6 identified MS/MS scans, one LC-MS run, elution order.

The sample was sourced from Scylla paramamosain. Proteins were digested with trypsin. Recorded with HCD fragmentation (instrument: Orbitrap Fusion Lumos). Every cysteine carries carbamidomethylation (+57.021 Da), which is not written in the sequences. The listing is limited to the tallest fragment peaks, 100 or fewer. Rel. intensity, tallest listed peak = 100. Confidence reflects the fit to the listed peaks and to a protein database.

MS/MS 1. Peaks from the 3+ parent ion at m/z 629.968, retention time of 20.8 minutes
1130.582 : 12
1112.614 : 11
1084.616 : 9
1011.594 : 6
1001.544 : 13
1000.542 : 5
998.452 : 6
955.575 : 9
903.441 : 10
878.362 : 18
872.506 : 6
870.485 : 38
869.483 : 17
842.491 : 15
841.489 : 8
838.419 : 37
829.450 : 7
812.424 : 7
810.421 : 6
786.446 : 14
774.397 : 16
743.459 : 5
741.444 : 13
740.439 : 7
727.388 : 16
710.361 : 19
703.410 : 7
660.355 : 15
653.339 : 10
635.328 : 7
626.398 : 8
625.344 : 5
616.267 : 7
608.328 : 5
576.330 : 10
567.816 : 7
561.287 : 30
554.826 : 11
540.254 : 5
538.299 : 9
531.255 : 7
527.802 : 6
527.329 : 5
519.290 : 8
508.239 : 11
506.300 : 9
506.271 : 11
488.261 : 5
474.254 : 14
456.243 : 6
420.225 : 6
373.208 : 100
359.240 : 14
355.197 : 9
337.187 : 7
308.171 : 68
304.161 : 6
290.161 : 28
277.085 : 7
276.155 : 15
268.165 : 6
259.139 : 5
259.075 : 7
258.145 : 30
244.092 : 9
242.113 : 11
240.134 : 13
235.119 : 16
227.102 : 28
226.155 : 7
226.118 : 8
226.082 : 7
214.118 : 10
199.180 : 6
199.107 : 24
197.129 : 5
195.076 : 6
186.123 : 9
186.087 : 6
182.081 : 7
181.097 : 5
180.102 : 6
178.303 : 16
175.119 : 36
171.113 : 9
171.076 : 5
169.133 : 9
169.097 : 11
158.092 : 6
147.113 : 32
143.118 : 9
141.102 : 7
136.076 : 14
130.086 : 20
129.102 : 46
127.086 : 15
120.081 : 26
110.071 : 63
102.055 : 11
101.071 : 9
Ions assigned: Imm-Q at 101.07, Imm-E at 102.06, Imm-H at 110.07, Imm-F at 120.08, y1-H2O+ at 129.10, y1-NH3+ at 130.09, a2+ at 143.12, y1+ at 147.11, internal GQ-CO at 158.09, b2+ at 171.11, internal PT-H2O at 181.10, internal GQ at 186.09, internal NV-CO at 186.12, internal PT at 199.11, internal NV at 214.12, internal EN-H2O at 226.08, internal PE at 227.10, internal HP at 235.12, internal EN at 244.09, y2-H2O+ at 258.15, internal M(+15.99)E-H2O at 259.08, y2+ at 276.16, internal M(+15.99)E at 277.09, b3-H2O+ at 290.16, b3+ at 308.17, y3-H2O+ at 355.20, y3+ at 373.21, y4-H2O+ at 456.24, y4+ at 474.25, b5-H2O+ at 488.26, b5+ at 506.27, internal PTFGQ at 531.26, y5+ at 561.29, a6+ at 625.34, b6-H2O+ at 635.33, b6+ at 653.34, y6+ at 660.36, b7+ at 710.36, y7+ at 774.40, a8+ at 810.42, b8+ at 838.42, y8+ at 903.44
Interpretation: AVHPTFGQM(+15.99)ENVSTPEK, very high
Probably co-isolated: RLVSAVNEIEK, 2+, precursor 629.36. Ions: b5+ at 527.33, b6+ at 626.40, b7+ at 740.44, b8+ at 869.48

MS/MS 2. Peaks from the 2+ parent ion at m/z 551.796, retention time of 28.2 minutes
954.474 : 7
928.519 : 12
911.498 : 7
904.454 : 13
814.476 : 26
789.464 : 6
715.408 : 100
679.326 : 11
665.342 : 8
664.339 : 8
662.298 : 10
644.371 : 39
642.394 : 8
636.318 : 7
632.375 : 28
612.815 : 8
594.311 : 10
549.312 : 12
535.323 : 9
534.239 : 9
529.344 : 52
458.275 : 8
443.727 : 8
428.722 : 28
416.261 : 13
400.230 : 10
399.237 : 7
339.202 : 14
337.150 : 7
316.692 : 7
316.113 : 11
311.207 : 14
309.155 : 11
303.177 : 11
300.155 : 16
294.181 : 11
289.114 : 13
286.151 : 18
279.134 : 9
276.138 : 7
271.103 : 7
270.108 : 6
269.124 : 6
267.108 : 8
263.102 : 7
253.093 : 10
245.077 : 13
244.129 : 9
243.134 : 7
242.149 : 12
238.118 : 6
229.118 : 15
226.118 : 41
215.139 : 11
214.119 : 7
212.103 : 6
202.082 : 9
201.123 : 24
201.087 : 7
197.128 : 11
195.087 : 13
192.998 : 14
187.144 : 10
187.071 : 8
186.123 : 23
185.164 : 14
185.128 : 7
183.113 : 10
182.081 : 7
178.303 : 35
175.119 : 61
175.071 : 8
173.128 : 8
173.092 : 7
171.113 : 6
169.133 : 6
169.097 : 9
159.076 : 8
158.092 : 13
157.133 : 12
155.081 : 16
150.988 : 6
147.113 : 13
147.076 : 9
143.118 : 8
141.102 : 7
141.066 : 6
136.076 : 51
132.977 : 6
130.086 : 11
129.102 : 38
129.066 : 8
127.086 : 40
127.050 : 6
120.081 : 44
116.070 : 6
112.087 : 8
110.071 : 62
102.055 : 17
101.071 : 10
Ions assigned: Imm-Q at 101.07, Imm-R-NH3 at 112.09, a2+ at 147.08, y1-NH3+ at 158.09, b2+ at 175.07, y1+ at 175.12, b3-H2O+ at 271.10, y2-NH3+ at 286.15, b3+ at 289.11, internal ADI at 300.16, y2+ at 303.18, y3-NH3+ at 399.24, y3+ at 416.26, y4+ at 529.34, y5+ at 644.37, y6+ at 715.41, y7+ at 814.48, y8-NH3+ at 911.50, y8+ at 928.52
Interpretation: SSNVADIIQR, very high

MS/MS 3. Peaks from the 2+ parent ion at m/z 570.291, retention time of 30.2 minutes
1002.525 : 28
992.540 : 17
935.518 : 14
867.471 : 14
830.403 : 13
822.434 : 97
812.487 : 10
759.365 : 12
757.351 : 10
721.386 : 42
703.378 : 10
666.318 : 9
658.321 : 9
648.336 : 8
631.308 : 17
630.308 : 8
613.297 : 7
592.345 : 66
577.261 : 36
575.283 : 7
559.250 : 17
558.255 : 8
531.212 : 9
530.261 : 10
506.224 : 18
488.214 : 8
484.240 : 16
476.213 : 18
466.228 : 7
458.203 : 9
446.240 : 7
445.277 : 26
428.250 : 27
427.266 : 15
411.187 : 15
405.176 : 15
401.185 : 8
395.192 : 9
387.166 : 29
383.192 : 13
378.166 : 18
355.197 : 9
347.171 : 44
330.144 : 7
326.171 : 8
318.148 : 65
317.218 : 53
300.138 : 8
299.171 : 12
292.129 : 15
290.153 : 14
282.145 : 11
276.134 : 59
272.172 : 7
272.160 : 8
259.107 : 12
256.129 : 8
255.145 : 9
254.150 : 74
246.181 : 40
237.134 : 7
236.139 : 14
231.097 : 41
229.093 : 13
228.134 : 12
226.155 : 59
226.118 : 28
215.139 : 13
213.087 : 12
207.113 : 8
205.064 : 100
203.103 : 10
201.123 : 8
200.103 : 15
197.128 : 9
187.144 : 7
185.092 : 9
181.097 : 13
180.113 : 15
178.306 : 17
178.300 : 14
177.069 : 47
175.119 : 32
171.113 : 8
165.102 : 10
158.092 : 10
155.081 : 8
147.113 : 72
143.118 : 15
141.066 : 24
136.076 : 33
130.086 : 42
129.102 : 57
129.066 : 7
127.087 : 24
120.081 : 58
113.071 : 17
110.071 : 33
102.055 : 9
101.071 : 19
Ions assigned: Imm-Q at 101.07, Imm-E at 102.06, Imm-F at 120.08, y1-H2O+ at 129.10, y1-NH3+ at 130.09, b2-CH4SO+ at 141.07, y1+ at 147.11, a2+ at 177.07, b2+ at 205.06, y2+ at 246.18, b3-CH4SO+ at 254.15, internal GLT at 272.16, a3+ at 290.15, internal QAV at 299.17, b3-H2O+ at 300.14, y3+ at 317.22, b3+ at 318.15, internal FQA at 347.17, b4-CH4SO+ at 355.20, internal TEF at 378.17, internal EFQ-H2O at 387.17, b4-H2O+ at 401.19, internal EFQ at 405.18, y4-H2O+ at 427.27, y4-NH3+ at 428.25, y4+ at 445.28, internal FQAV at 446.24, internal EFQA at 476.21, b5-CH4SO+ at 484.24, internal TEFQ at 506.22, y5+ at 592.35, b6-CH4SO+ at 631.31, y6-H2O+ at 703.38, y6+ at 721.39, b7-CH4SO+ at 759.37, y7+ at 822.43, b8-CH4SO+ at 830.40, y8+ at 935.52, y9+ at 992.54
Interpretation: M(+15.99)GLTEFQAVK, very high

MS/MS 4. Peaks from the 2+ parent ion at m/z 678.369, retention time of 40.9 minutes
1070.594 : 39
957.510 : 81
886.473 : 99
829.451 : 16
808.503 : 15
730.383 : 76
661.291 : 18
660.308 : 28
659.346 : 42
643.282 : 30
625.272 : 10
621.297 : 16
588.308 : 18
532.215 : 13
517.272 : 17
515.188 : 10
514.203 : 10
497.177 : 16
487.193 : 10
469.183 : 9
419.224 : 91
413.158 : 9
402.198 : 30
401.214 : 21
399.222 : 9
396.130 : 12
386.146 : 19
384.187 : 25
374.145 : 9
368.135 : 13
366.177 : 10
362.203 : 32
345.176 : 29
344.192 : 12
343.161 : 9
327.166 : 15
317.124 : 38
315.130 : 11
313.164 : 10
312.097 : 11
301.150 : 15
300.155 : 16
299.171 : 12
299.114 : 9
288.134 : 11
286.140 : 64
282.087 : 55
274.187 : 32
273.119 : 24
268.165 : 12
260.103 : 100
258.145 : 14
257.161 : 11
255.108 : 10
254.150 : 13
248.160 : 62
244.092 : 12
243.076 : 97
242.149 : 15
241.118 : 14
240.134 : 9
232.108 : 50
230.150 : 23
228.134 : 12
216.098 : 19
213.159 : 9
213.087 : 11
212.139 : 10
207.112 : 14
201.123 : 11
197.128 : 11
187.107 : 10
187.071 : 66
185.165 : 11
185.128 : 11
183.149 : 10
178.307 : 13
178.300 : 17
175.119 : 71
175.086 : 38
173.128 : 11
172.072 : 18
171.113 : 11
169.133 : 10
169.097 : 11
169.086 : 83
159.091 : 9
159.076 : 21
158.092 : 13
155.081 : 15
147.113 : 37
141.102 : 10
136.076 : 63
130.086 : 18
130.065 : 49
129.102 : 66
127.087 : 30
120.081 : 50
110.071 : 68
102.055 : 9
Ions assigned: Imm-E at 102.06, y1-NH3+ at 158.09, a2+ at 159.08, y1+ at 175.12, b2+ at 187.07, internal AGV at 228.13, internal LAG at 242.15, internal GGE at 244.09, y2-NH3+ at 257.16, a3+ at 258.15, y2+ at 274.19, b3+ at 286.14, internal AGVA at 299.17, internal AGGE at 315.13, internal GGEV at 343.16, b4+ at 399.22, y5+ at 517.27, y6+ at 588.31, y7+ at 659.35, y8+ at 730.38, y9+ at 829.45, y10+ at 886.47, y11+ at 957.51, y12+ at 1070.59
Interpretation: DAVLAGVAAAGGEVR, very high

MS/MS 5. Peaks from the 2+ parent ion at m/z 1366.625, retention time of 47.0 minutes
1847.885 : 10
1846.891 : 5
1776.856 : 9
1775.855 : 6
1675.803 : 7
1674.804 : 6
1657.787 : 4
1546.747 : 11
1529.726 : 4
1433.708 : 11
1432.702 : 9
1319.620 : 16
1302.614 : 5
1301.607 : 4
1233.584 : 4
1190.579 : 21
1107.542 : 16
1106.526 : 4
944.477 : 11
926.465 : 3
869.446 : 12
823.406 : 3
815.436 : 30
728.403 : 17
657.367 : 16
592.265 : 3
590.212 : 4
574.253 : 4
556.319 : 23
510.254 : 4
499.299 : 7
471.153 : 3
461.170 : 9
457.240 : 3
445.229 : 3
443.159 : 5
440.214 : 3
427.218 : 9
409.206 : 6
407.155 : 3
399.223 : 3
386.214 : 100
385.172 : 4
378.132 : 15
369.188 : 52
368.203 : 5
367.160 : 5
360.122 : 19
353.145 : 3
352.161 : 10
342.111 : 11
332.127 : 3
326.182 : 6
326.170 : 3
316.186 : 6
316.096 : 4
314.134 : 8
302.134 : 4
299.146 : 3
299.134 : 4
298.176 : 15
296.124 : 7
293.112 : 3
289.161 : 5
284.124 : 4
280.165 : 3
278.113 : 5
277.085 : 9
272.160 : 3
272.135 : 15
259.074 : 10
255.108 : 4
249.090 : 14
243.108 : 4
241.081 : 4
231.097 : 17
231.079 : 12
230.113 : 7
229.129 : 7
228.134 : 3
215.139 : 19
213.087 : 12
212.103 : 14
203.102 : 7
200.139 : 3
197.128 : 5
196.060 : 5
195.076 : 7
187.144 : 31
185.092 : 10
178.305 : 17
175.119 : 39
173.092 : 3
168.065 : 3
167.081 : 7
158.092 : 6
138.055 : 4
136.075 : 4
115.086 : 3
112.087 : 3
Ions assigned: Imm-R-NH3 at 112.09, Imm-Y at 136.08, y1-NH3+ at 158.09, internal AT at 173.09, y1+ at 175.12, a2+ at 187.14, b2-H2O+ at 197.13, internal NL-CO at 200.14, internal TE-CO at 203.10, internal PN at 212.10, internal TE-H2O at 213.09, b2+ at 215.14, internal NL at 228.13, internal TQ at 230.11, internal M(+15.99)T-H2O at 231.08, internal TE at 231.10, internal QN at 243.11, internal M(+15.99)T at 249.09, internal EM(+15.99)-H2O at 259.07, y2-NH3+ at 272.14, internal TGI at 272.16, internal EM(+15.99) at 277.09, internal TEA-H2O at 284.12, y2+ at 289.16, internal YE at 293.11, b3-H2O+ at 298.18, internal TEA at 302.13, b3+ at 316.19, internal TEM(+15.99)-H2O at 360.12, y3-H2O+ at 368.20, y3-NH3+ at 369.19, internal TEM(+15.99) at 378.13, y3+ at 386.21, b4-H2O+ at 427.22, b4+ at 445.23, internal TQNL at 457.24, y4+ at 499.30, y5+ at 556.32, b5-H2O+ at 574.25, b5+ at 592.27, y6+ at 657.37, y7+ at 728.40, y8+ at 815.44, y9-H2O+ at 926.47, y9+ at 944.48, y10+ at 1107.54, y11-CH4SO+ at 1190.58, y12-CH4SO+ at 1319.62, y13-CH4SO+ at 1432.70, y13-CH4SO+ iso1 at 1433.71, y14-CH4SO+ at 1546.75, y15-CH4SO+ at 1674.80, y15-CH4SO+ iso1 at 1675.80, y16-CH4SO+ at 1775.86, y16-CH4SO+ iso1 at 1776.86, y17-CH4SO+ at 1846.89
Interpretation: TLTEM(+15.99)TEATQNLEM(+15.99)YESATGIPNR, very high

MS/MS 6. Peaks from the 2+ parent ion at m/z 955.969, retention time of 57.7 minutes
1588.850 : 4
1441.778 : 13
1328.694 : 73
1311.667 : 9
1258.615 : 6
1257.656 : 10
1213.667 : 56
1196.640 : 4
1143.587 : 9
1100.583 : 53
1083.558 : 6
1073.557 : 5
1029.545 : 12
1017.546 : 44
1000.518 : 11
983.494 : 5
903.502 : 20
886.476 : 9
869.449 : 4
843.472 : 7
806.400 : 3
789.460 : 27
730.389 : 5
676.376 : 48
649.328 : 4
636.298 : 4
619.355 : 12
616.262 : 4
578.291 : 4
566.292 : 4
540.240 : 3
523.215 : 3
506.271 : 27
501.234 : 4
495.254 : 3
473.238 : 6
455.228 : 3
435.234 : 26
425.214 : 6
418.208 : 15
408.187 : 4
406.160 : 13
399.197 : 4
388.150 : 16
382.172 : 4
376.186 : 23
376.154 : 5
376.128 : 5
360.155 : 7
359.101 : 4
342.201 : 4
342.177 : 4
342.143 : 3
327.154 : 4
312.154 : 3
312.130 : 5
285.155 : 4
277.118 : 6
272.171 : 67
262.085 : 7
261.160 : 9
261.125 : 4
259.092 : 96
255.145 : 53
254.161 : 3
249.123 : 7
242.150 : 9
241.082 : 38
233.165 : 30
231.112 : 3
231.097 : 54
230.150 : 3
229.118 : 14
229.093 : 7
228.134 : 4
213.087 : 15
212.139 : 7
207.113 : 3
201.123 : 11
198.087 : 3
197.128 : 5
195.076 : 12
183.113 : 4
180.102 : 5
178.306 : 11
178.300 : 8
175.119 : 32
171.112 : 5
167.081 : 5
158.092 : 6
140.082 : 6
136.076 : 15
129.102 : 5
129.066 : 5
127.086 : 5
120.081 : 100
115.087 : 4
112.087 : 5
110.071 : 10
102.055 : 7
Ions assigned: a1+ at 102.06, Imm-R-NH3 at 112.09, Imm-F at 120.08, Imm-Y at 136.08, y1-NH3+ at 158.09, internal LG at 171.11, y1+ at 175.12, internal ID-CO at 201.12, internal NL at 228.13, internal NN at 229.09, internal ID at 229.12, a2+ at 231.10, internal FI-CO at 233.17, b2-H2O+ at 241.08, internal GLA at 242.15, internal EF-CO at 249.12, y2-H2O+ at 254.16, y2-NH3+ at 255.15, b2+ at 259.09, internal LM(+15.99) at 261.13, internal FI at 261.16, internal M(+15.99)N at 262.09, y2+ at 272.17, internal EF at 277.12, internal NLG at 285.16, internal NNL at 342.18, internal IDL at 342.20, internal M(+15.99)NN at 376.13, internal DLM(+15.99) at 376.15, internal FID at 376.19, b3-H2O+ at 388.15, internal NNLG at 399.20, b3+ at 406.16, y3-NH3+ at 418.21, y3+ at 435.23, b4-H2O+ at 501.23, y4+ at 506.27, b5-H2O+ at 616.26, y5+ at 619.36, y6+ at 676.38, y7+ at 789.46, y8-NH3+ at 886.48, y8+ at 903.50, y9-NH3+ at 1000.52, y9+ at 1017.55, y10-CH4SO+ at 1100.58, y11-CH4SO+ at 1213.67, y12-CH4SO+ at 1328.69, y13-CH4SO+ at 1441.78, y14-CH4SO+ at 1588.85
Interpretation: EEFIDLM(+15.99)NNLGLAYPR, very high